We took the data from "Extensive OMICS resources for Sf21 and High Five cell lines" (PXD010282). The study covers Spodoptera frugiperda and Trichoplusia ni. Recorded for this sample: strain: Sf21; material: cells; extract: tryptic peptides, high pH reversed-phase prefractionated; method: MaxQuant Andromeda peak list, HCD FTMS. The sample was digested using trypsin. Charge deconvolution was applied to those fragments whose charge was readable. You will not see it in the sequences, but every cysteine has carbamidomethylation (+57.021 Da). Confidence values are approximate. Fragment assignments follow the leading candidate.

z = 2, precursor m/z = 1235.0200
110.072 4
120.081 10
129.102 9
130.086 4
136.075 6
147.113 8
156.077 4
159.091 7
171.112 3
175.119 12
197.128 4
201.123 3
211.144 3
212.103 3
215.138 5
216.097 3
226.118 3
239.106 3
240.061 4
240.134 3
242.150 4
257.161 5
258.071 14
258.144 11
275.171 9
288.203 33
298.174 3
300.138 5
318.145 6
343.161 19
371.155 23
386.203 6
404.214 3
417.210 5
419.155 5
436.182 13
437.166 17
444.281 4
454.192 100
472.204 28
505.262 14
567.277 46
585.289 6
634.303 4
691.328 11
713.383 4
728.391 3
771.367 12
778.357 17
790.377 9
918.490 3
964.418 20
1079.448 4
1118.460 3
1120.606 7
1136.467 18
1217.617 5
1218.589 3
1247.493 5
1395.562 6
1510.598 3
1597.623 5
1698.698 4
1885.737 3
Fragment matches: y1 +K (147.113), y2 +Q (275.171), y3 +E (404.214), y4 +T (505.262), y5 +E (634.303), y6 +G (691.328), y7 +S (778.357), y9 +GE (964.418), y10 +D (1079.448), y11 +G (1136.467), y13 +MQ (1395.562), y14 +D (1510.598), y15 +S (1597.623), b2 +[+27.9949]-DN (258.071), b3 +L (371.155), b4 +T (472.204), b5 +L (585.289), b6 +W (771.367), y1-H2O (129.102), y1-NH3 (130.086), y2-H2O (257.161), y2-NH3 (258.144), y3-H2O (386.203), y11-H2O (1118.460), y12-NH3 (1247.493), b2-H2O (240.061), b4-H2O (454.192), b5-H2O (567.277), a3 (343.161), internal LT-H2O (197.128), internal LT (215.138), immonium W (159.091)
Best hit: [+27.9949]-DNLTLWTSDMQGDGESGETEQK
Conf.: good
Alternatives: n/a
Modified residues: formylation on the N-terminus
Molecular formula: C100H153N27O44S
Theoretical neutral mass: 2468.0285 Da
Precursor mass error: -1.3 ppm
Bond coverage: 18 of 21
Measured neutral mass: 2468.025 Da